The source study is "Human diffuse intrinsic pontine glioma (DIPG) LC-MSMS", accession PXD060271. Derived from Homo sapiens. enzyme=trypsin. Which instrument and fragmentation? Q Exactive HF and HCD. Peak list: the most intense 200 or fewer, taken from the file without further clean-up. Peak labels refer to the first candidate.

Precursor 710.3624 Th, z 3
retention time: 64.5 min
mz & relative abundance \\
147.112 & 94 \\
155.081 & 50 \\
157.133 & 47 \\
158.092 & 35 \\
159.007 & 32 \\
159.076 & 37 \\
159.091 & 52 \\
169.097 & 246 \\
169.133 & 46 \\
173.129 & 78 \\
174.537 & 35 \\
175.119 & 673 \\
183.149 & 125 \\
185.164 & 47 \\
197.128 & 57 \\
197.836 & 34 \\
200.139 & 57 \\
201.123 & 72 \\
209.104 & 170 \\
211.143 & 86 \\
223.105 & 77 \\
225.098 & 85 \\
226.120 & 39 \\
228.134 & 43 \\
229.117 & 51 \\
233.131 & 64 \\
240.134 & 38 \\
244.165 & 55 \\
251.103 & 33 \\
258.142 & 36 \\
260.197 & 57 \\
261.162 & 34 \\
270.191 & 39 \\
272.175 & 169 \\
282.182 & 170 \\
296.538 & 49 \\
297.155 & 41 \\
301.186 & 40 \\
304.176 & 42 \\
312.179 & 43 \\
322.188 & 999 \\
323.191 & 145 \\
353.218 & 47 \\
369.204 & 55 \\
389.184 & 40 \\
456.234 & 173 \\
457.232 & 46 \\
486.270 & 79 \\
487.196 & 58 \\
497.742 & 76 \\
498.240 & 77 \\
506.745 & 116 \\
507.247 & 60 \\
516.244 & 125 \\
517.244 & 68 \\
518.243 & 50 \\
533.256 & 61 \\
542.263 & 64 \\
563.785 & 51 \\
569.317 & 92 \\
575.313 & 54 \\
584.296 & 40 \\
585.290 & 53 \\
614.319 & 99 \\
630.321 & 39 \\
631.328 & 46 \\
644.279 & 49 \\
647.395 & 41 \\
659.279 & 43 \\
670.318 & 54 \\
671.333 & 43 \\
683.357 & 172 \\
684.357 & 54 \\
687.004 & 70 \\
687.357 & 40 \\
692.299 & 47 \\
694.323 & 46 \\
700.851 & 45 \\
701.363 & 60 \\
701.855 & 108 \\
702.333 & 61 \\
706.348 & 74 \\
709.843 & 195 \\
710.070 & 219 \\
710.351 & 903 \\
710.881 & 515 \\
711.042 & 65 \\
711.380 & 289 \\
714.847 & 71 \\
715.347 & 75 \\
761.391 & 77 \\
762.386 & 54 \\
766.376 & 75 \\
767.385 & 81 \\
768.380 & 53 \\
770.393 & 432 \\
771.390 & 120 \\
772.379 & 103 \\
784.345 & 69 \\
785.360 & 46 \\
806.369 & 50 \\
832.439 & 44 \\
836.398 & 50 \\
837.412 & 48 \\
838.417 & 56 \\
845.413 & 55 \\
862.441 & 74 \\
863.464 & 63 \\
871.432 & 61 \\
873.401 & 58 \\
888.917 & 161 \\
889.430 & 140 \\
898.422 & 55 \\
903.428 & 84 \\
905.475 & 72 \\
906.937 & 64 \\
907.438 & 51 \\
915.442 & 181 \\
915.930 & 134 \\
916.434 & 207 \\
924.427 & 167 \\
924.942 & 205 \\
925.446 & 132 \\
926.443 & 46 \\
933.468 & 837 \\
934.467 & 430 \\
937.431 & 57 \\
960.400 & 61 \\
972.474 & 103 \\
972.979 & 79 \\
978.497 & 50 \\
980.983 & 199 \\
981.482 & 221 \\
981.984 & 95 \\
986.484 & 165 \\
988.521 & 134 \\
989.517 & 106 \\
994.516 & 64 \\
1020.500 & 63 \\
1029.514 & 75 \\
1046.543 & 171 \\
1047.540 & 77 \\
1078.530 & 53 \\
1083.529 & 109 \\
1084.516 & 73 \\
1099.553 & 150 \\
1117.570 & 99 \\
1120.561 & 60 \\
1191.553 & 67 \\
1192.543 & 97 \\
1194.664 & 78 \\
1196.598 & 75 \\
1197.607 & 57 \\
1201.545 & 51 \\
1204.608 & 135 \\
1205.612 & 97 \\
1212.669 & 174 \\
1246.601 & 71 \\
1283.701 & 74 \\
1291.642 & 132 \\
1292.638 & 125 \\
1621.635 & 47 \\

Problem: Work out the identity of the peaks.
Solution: 175.119: y(1) +R, 312.179: y(2) +H, 369.204: y(3) +G, 456.234: y(4) +S, 569.317: y(5) +L, 683.357: y(6) +N, 770.393: y(7) +S, 933.468: y(8) +Y, 1046.543: y(9) +L, 1117.570: y(10) +A, 1204.608: y(11) +S, 1291.642: y(12) +S, 714.847: y(13)++ +H, 845.413: y(15)++ +FN, 888.917: y(16)++ +S, 924.427: y(17)++ +A, 980.983: y(18)++ +L, 1029.514: y(19)++ +P, 169.097: b(2) +AP, 282.182: b(3) +L, 353.218: b(4) +A, 701.363: b(7) +SFN, 838.417: b(8) +H, 506.745: b(10)++ +SS, 1083.529: b(11) +A, 542.263: b(11)++, 1196.598: b(12) +L, 837.412: b(16)++, 158.092: y(1)-NH3, 915.442: y(8)-H2O, 916.434: y(8)-NH3, 1099.553: y(10)-H2O, 706.348: y(13)-NH3++, 836.398: y(15)-H2O++, 915.930: y(17)-NH3++, 972.474: y(18)-NH3++, 1020.500: y(19)-H2O++, 497.742: b(10)-H2O++, 498.240: b(10)-NH3++, 533.256: b(11)-H2O++, 671.333: b(13)-H2O++, 715.347: b(14)-NH3++, 710.351: p+++, 159.076: int AS, 173.129: int LS-CO, 183.149: int PL-CO, 200.139: int NL-CO, 201.123: int LS, 211.143: int PL, 225.098: int HS, 228.134: int NL, 251.103: int YS, 630.321: int PLASFN, 507.247: b(10)++ isotope, 684.357: y(6) isotope, 771.390: y(7) isotope, 934.467: y(8) isotope, 972.979: y(18)-NH3++ isotope, 981.482: y(18)++ isotope, 981.984: y(18)++ 2nd isotope, 1047.540: y(9) isotope, 1197.607: b(12) isotope, 1205.612: y(11) isotope, 1292.638: y(12) isotope

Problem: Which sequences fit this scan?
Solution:
* APLASFNHSSALYSNLSGHR	very high, 99%

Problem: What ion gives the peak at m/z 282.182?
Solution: Peak m/z 282.182 -> b(3): the first 3 residues (APL), charge 1+.